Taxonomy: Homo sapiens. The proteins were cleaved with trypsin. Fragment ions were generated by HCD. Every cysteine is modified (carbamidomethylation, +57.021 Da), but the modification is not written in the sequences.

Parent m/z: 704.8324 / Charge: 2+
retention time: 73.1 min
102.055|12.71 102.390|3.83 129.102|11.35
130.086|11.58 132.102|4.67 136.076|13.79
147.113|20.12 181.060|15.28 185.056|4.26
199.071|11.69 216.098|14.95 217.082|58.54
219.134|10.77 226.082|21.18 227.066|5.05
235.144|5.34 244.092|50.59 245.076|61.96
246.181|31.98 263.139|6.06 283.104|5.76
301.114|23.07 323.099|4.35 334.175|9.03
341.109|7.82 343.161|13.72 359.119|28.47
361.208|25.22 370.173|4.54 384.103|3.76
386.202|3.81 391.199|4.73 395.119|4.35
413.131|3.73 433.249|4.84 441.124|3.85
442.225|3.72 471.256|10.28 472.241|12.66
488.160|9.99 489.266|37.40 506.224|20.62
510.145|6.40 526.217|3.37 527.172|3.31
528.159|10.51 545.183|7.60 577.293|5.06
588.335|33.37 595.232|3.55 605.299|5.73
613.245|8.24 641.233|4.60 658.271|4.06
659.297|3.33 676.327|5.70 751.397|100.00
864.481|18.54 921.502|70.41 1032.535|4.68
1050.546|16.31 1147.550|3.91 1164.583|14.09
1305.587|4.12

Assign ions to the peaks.
102.055 is imm(E) | 129.102 is y1-18 | 130.086 is y1-17 | 136.076 is imm(Y) | 147.113 is y1 | 216.098 is internal EN-28 | 217.082 is a2 | 226.082 is internal EN-18 | 227.066 is b2-18 | 235.144 is internal YV-28 | 244.092 is internal EN | 245.076 is b2 | 246.181 is y2 | 263.139 is internal YV | 283.104 is internal NEG-18 | 301.114 is internal NEG | 334.175 is internal GIY | 341.109 is b3-18 | 343.161 is internal VQD | 359.119 is b3 | 361.208 is y3 | 391.199 is internal YVQ | 442.225 is internal VQDV | 471.256 is y4-18 | 472.241 is y4-17 | 488.160 is b4 | 489.266 is y4 | 506.224 is internal YVQD | 527.172 is b5-18 | 528.159 is b5-17 | 545.183 is b5 | 588.335 is y5 | 658.271 is b6 | 751.397 is y6 | 864.481 is y7 | 921.502 is y8 | 1032.535 is y9-18 | 1050.546 is y9 | 1164.583 is y10

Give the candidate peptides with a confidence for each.
DENEGIYVQDVK (confidence 99%)

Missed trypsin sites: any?
No missed sites.

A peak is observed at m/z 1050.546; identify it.
That peak, m/z 1050.546, is y9: the last 9 residues (EGIYVQDVK), charge 1+.

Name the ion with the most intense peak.
The ion y6 gives the peak at m/z 751.397; it corresponds to the last 6 residues (YVQDVK), charge 1+.

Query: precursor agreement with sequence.
The mass error is -1.1 ppm, as the calculated m/z is 704.8332.